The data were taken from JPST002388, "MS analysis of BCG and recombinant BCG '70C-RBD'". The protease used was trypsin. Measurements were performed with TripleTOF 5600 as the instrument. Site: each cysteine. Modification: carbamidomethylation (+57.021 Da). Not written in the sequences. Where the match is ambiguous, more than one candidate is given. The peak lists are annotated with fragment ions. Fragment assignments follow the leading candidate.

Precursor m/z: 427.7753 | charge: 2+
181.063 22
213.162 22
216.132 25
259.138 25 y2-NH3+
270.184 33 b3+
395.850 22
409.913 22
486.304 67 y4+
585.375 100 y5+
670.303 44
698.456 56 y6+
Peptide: GVIVIPTR
Assignment confidence: 0.90
Modifications: none; Molecular formula: C39H71N11O10; Calculated monoisotopic mass: 853.5385 Da; Precursor error: -2.9 ppm; Share of listed intensity explained: 64%; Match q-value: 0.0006; Residues whose order the peaks leave open: G1-V2, I5-R8